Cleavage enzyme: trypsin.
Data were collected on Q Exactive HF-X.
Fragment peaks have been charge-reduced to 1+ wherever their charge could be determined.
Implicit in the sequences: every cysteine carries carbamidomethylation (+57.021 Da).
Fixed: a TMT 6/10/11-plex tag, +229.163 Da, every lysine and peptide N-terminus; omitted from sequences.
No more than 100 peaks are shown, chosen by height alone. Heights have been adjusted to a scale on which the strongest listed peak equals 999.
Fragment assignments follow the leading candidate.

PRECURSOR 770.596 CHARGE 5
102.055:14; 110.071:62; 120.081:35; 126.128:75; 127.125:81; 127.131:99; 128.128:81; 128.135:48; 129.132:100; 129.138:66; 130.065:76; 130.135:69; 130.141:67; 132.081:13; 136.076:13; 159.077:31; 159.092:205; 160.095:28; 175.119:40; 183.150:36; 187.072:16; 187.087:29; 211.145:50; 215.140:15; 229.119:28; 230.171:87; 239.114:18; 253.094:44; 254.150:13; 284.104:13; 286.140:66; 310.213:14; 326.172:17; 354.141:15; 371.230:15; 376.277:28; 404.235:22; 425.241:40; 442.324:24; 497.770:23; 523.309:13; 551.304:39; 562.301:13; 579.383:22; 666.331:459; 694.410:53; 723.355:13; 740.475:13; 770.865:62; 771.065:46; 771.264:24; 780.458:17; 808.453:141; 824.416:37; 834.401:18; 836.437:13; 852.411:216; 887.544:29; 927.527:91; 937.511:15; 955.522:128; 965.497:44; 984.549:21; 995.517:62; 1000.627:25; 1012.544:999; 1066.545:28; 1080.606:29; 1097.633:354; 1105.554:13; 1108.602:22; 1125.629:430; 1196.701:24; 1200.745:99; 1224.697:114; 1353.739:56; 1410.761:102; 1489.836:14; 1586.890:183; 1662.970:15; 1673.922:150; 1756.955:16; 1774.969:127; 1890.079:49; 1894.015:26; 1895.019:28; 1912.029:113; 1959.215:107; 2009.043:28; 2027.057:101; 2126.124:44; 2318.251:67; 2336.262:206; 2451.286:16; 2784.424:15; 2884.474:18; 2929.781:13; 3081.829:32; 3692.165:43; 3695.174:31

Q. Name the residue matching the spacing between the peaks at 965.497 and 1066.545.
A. Gap: 101.048 | Match: threonine (T) | Residue mass: 101.048

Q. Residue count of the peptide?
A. 31 residues.

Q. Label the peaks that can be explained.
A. {"175.12": "y1 +R", "740.48": "y4 +AHK", "887.54": "y5 +F", "1000.63": "y6 +L", "1200.75": "y8 +SL", "1489.84": "y11 +SSD", "1586.89": "y12 +P", "1673.92": "y13 +S", "1774.97": "y14 +T", "1912.03": "y15 +H", "2027.06": "y16 +D", "2126.12": "y17 +V", "2336.26": "y19 +PL", "2451.29": "y20 +D", "2884.47": "y25", "404.24": "b2 +SS", "551.30": "b3 +F", "666.33": "b4 +D", "852.41": "b5 +W", "965.50": "b6 +L", "1066.55": "b7 +T", "1756.96": "y14-H2O", "1894.02": "y15-H2O", "2009.04": "y16-H2O", "2318.25": "y19-H2O", "834.40": "b5-H2O", "1105.55": "b8-H2O", "523.31": "a3", "824.42": "a5", "286.14": "int(TSP)", "310.21": "int(PLV)", "326.17": "int(DPL)", "354.14": "int(DHT)", "425.24": "int(DPLV)", "562.30": "int(PLVDH)", "110.07": "Imm-H", "120.08": "Imm-F", "159.09": "Imm-W", "230.17": "tag ion", "126.13": "reporter", "127.13": "reporter", "127.13": "reporter", "128.13": "reporter", "128.14": "reporter", "129.13": "reporter", "129.14": "reporter", "130.14": "reporter", "130.14": "reporter", "160.10": "Imm-W 13C", "1895.02": "y15-H2O 13C"}

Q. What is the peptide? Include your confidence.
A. SSFDWLTGSSTDPLVDHTSPSSDSLLFAHKR, high

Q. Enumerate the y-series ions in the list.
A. y1, y4, y5, y6, y8, y11, y12, y13, y14, y15, y16, y17, y19, y20 and y25.

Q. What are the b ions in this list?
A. b2, b3, b4, b5, b6 and b7.

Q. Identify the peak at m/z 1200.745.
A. m/z 1200.745 corresponds to y8, i.e. the last 8 residues (SLLFAHKR), charge 1+.

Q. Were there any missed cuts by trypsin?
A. Yes: after K30 (1 in all).